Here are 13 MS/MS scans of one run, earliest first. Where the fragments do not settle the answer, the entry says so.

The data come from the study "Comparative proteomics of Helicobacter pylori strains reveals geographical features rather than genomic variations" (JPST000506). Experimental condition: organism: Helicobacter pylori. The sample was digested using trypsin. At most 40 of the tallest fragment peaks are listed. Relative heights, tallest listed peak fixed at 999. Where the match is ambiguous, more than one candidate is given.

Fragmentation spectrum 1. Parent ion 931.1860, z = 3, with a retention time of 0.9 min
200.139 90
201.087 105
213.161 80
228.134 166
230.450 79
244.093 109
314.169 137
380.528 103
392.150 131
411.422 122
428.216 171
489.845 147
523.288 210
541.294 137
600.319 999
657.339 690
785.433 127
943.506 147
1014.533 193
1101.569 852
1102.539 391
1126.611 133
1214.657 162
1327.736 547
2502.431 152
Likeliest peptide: EALNIAQNLGLDLVLISASAK(cam)PPVC(cam)K
Confidence: 0.35
Measured neutral mass: 2790.536 Da
Ions assigned:
- y5+, 600.319
- y6+, 785.433
- y8+, 943.506
- y9+, 1014.533
- y10+, 1101.569
- y11+, 1214.657
- y12+, 1327.736
- b2+, 201.087
- b3+, 314.169
- b4+, 428.216
- b5+, 541.294
- b5-H2O+, 523.288
- LN-CO internal, 200.139
- LV internal, 213.161
- LN internal, 228.134

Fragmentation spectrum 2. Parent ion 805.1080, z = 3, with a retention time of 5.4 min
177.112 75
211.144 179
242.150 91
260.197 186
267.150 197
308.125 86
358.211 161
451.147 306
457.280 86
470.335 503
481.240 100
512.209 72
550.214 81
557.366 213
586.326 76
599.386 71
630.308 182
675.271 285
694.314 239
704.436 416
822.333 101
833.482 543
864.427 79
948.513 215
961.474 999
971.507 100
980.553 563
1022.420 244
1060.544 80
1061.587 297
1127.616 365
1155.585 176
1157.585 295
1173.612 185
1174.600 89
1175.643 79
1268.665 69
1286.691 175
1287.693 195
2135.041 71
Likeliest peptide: KIPLFVESN(deam)GSIFFEFSPILK
Confidence: 0.90
Formula: C118H177N23O31
Measured neutral mass: 2412.302 Da
Ions assigned:
- y2+, 260.197
- y4+, 470.335
- y5+, 557.366
- y6+, 704.436
- y7+, 833.482
- y8+, 980.553
- y9+, 1127.616
- b5+, 599.386
- b11+, 1173.612
- b12+, 1286.691
- b11-H2O+, 1155.585
- b12-H2O+, 1268.665
- IP internal, 211.144
- PLF internal, 358.211
- PLFV internal, 457.280
- PLFVE internal, 586.326
- b12+ M+1, 1287.693

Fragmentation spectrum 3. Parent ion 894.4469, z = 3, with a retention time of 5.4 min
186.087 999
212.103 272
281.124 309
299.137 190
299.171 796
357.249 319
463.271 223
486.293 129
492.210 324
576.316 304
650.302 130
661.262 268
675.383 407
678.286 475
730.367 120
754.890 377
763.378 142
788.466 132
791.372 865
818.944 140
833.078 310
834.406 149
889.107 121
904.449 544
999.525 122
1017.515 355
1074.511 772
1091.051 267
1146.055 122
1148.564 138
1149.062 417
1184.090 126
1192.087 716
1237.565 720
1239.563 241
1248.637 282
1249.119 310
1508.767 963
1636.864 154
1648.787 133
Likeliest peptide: unassigned
Measured neutral mass: 2680.319 Da

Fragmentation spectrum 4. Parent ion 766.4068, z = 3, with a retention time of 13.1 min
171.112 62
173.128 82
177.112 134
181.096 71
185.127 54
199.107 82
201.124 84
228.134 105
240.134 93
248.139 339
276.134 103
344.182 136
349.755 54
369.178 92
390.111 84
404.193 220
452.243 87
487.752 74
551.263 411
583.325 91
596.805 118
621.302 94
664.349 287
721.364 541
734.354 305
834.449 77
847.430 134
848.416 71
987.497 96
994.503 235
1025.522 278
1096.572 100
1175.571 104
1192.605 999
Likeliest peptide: (cam)-AFQFLGLSALPTFIC(cam)NDVVK
Confidence: 0.75
Measured neutral mass: 2296.199 Da
Ions assigned:
- y3++, 173.128
- y6+, 734.354
- y7+, 847.430
- y8+, 994.503
- y10+, 1192.605
- y10++, 596.805
- b2+, 276.134
- b3+, 404.193
- b4+, 551.263
- b5+, 664.349
- b6+, 721.364
- b7+, 834.449
- y10-NH3+, 1175.571
- a2+, 248.139
- LG internal, 171.112
- PT-H2O internal, 181.096
- AL internal, 185.127
- PT internal, 199.107
- LS internal, 201.124
- C(cam)ND internal, 390.111

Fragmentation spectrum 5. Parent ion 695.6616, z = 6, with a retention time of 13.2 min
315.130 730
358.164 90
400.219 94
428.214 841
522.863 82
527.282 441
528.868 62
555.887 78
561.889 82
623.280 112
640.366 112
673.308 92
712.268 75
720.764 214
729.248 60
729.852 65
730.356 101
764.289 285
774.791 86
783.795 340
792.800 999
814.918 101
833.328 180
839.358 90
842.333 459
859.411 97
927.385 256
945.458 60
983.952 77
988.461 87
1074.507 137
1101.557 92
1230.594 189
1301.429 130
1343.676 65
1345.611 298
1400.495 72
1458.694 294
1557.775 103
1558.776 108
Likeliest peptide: (cam)-GAEIVLDGVEYMVLELEDILGIVSSGSC(cam)C(cam)HTDNHDHK
Confidence: 0.40
Measured neutral mass: 4167.926 Da
Ions assigned:
- y16++, 927.385
- b3+, 315.130
- b4+, 428.214
- b5+, 527.282
- b6+, 640.366
- a4+, 400.219
- LED internal, 358.164

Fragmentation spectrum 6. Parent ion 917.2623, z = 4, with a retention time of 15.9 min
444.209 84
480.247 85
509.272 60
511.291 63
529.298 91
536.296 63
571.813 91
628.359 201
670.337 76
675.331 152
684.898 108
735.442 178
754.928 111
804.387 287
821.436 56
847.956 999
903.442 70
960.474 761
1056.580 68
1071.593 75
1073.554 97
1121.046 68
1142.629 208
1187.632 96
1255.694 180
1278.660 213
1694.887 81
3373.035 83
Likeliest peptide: SIQSLKPSMVALITGLSEVP(ox)PAGSVLIGVENDSIAR at M+1
Confidence: 0.45
Close rivals: SIQSLKPSMVALITGLSEVPP(ox)AGSVLIGVENDSIAR at M+1, 0.45
Protein's organism: Helicobacter pylori
Measured neutral mass: 3665.020 Da (M+1 peak)
Ions assigned (best match):
- y6+, 675.331
- y7+, 804.387
- y8+, 903.442
- y9+, 960.474
- y10+, 1073.554
- b5+, 529.298
- b10+, 1071.593
- b10++, 536.296
- b11+, 1142.629
- b11++, 571.813
- b12+, 1255.694
- b12++, 628.359
- b13++, 684.898
- b5-H2O+, 511.291
- b15-H2O++, 754.928

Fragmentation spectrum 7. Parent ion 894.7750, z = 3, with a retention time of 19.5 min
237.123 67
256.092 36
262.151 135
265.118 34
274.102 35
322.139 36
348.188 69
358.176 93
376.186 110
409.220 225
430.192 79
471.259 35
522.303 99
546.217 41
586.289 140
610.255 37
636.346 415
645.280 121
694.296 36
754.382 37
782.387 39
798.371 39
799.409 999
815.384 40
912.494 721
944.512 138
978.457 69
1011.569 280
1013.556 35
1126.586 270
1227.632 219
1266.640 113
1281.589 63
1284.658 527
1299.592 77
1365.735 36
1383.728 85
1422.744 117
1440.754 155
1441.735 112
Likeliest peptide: S(fo)TQNSVGLYTYGVGTDVLYNIFSR
Confidence: 0.40
Close rivals: STQNS(fo)VGLYTYGVGTDVLYNIFSR, 0.35; (fo)-STQNSVGLYTYGVGTDVLYNIFSR, 0.10
Measured neutral mass: 2681.303 Da
Ions assigned (best match):
- y2+, 262.151
- y3+, 409.220
- y4+, 522.303
- y5+, 636.346
- y6+, 799.409
- y7+, 912.494
- y8+, 1011.569
- y9+, 1126.586
- y10+, 1227.632
- y11+, 1284.658
- y12+, 1383.728
- y13+, 1440.754
- b5+, 546.217
- b6+, 645.280
- b8+, 815.384
- b9+, 978.457
- b12+, 1299.592
- y6-NH3+, 782.387
- y11-H2O+, 1266.640
- y12-H2O+, 1365.735
- y13-H2O+, 1422.744
- b8-NH3+, 798.371
- b12-H2O+, 1281.589
- YT-CO internal, 237.123
- GTD-H2O internal, 256.092
- YT internal, 265.118
- GTD internal, 274.102
- TYG internal, 322.139

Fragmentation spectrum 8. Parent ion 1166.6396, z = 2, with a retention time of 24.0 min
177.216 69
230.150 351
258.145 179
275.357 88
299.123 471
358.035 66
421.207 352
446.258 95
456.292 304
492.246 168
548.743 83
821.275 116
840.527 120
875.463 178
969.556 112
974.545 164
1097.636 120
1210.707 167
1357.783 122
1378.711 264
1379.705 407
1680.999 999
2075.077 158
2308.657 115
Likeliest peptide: (cam)-SIYAC(cam)PILFLQEGILTPIAR
Confidence: 0.70
Measured neutral mass: 2331.265 Da
Ions assigned:
- y4+, 456.292
- y8+, 840.527
- y9+, 969.556
- y10+, 1097.636
- y11+, 1210.707
- y12+, 1357.783
- y15+, 1680.999
- b2+, 258.145
- b3+, 421.207
- b4+, 492.246
- a2+, 230.150

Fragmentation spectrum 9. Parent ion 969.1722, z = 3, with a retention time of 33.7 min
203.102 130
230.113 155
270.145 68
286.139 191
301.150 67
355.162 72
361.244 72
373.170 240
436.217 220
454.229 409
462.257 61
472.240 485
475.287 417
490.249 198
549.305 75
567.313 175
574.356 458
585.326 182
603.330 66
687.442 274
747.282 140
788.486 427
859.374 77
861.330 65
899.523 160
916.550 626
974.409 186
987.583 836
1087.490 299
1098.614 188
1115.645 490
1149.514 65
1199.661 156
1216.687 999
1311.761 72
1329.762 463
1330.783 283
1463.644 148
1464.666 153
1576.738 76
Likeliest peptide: TTTSVIDTTNDAQN(deam)LLTQAQTIVNTLK
Confidence: 0.55
Close rivals: TTTSVIDTTN(deam)DAQNLLTQAQTIVNTLK, 0.25; TTTSVIDTTNDAQ(deam)NLLTQAQTIVNTLK, 0.20
Measured neutral mass: 2904.495 Da
Ions assigned (best match):
- y3+, 361.244
- y4+, 475.287
- y5+, 574.356
- y6+, 687.442
- y7+, 788.486
- y8+, 916.550
- y9+, 987.583
- y10+, 1115.645
- y11+, 1216.687
- y12+, 1329.762
- b2+, 203.102
- b5+, 490.249
- b6+, 603.330
- b11+, 1149.514
- b14+, 1463.644
- b15+, 1576.738
- y8-NH3+, 899.523
- y10-NH3+, 1098.614
- y11-NH3+, 1199.661
- y12-H2O+, 1311.761
- b3-H2O+, 286.139
- b4-H2O+, 373.170
- b5-H2O+, 472.240
- b6-H2O+, 585.326
- a5+, 462.257
- TQ internal, 230.113
- TQA internal, 301.150

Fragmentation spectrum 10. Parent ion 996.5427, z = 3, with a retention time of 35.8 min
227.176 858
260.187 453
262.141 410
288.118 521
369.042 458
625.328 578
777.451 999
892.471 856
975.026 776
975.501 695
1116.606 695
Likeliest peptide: ILEASELLAVAIQHEIDHLN(deam)GVLFVDK
Confidence: 0.60
Measured neutral mass: 2986.606 Da
Ions assigned:
- y2+, 262.141
- y7+, 777.451
- y8+, 892.471
- y20++, 1116.606
- b2+, 227.176
- EAS internal, 288.118

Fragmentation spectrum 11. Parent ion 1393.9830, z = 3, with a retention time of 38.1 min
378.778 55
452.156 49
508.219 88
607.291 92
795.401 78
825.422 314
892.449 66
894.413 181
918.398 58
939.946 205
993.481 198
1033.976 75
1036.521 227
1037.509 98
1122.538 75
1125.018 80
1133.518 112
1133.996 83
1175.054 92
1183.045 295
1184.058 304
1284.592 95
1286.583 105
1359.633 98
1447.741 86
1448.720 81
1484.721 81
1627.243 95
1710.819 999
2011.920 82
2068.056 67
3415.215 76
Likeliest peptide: RDPQTNLPNHDM(ox)VWDFWSNVPESLYQVTWVMSDR at M+1
Confidence: 0.85
Formula: C186H268N50O57S2
Protein's organism: Helicobacter pylori
Measured neutral mass: 4178.927 Da (M+1 peak)
Ions assigned:
- y4+, 508.219
- y5+, 607.291
- y7+, 894.413
- y8+, 993.481
- y10+, 1284.592
- y12+, 1484.721
- y14+, 1710.819
- y33++, 2011.920
- b7+, 825.422
- b9+, 1036.521

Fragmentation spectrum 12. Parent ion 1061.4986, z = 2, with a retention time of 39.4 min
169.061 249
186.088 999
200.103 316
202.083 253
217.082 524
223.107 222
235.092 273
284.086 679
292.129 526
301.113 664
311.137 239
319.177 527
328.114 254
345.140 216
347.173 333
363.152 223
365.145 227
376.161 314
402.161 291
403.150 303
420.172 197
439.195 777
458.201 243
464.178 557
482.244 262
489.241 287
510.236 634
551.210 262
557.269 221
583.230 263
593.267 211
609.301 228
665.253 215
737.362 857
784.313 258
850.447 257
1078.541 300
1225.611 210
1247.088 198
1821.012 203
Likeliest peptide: GAAFYQVINNFINSYGQDT
Confidence: 0.98
Formula: C96H136N24O31
Measured neutral mass: 2120.983 Da
Ions assigned:
- y2+, 235.092
- y3+, 363.152
- y4+, 420.172
- y5+, 583.230
- y7+, 784.313
- b3+, 200.103
- b4+, 347.173
- b5+, 510.236
- b7+, 737.362
- b8+, 850.447
- b10+, 1078.541
- b11+, 1225.611
- y2-H2O+, 217.082
- y3-H2O+, 345.140
- y4-H2O+, 402.161
- y4-NH3+, 403.150
- a4+, 319.177
- a5+, 482.244
- GQD internal, 301.113
- NSY internal, 365.145
- NNF internal, 376.161
- FYQ internal, 439.195
- YGQD internal, 464.178

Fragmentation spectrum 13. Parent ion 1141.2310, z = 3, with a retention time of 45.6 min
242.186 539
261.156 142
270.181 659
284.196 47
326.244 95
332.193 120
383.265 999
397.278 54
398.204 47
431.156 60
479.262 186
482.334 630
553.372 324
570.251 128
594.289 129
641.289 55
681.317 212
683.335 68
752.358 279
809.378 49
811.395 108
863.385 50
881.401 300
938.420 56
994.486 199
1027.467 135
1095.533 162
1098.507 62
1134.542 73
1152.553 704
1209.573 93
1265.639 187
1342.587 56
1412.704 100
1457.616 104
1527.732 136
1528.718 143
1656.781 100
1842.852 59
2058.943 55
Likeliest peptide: (cam)-VILVAPTAGAGDLQTDWEDFLGTLEASDFANK
Confidence: 0.70
Measured neutral mass: 3420.671 Da
Ions assigned:
- y2+, 261.156
- y3+, 332.193
- y4+, 479.262
- y5+, 594.289
- y6+, 681.317
- y7+, 752.358
- y8+, 881.401
- y9+, 994.486
- y10+, 1095.533
- y11+, 1152.553
- y12+, 1265.639
- y13+, 1412.704
- y14+, 1527.732
- y15+, 1656.781
- y16+, 1842.852
- y18+, 2058.943
- b2+, 270.181
- b3+, 383.265
- b4+, 482.334
- b5+, 553.372
- y8-H2O+, 863.385
- y11-H2O+, 1134.542
- a2+, 242.186
- LVA internal, 284.196
- ILV internal, 326.244
- ILVA internal, 397.278
- PTAGA internal, 398.204
- DWE internal, 431.156